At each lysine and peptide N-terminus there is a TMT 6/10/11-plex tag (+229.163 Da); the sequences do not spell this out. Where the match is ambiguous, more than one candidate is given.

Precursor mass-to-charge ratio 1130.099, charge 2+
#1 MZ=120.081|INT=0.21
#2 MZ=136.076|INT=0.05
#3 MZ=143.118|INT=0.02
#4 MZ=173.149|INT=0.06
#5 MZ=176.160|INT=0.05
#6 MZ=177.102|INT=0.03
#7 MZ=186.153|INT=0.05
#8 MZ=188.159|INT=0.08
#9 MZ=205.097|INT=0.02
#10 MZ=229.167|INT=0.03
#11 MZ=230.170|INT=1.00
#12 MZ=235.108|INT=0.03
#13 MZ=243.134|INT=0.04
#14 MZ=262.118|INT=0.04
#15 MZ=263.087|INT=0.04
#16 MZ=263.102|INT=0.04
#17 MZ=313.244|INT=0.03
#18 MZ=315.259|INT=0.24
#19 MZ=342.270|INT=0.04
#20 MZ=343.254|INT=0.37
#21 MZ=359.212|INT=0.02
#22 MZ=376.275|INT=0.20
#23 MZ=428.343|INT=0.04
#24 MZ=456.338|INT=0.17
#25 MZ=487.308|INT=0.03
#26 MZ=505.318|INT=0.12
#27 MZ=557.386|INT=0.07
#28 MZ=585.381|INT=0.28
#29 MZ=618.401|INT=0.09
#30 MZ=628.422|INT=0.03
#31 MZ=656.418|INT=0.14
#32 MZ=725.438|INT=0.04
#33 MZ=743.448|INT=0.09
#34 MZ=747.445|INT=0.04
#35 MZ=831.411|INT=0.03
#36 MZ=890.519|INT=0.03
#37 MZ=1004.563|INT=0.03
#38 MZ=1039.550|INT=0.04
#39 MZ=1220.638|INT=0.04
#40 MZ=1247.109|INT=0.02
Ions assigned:
intact tag	230.170
b1	343.254
b3	585.381
a1	315.259
imm. F	120.081
y1	376.275
b2	456.338
b4	656.418
y2	505.318
b5	743.448
y3	618.401
a3	557.386
imm. Y	136.076
a2	428.343
int(LE)	243.134
int(FN)	262.118
y4	747.445
b9	1220.638
y6	1039.550
b5-H2O	725.438
int(SF)	235.108
b7	1004.563
y2-H2O	487.308
a4	628.422
b6	890.519
Suggested sequence: ILEASFNTDYEEIEK
Confidence in the match: 0.99
Modified residues: only the fixed ones; Chemical formula: C96[13C]8H161N19[15N]2O34; Calculated monoisotopic mass: 2258.1724 Da; Intensity explained: 86%; Cleavages seen: 12 of 14; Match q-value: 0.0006; Observed mass: 2258.183 Da; Cleavage: one end was not made by the enzyme; Stretches of unproven order: T8-D9, Y10-E11

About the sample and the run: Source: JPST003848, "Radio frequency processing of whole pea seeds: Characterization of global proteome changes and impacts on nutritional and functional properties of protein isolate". The sample is from Lathyrus oleraceus subsp. oleraceus. Conditions of this sample: material: seed protein isolate. Proteolysis was carried out with trypsin. Mass spectrometer Q Exactive, fragmentation HCD.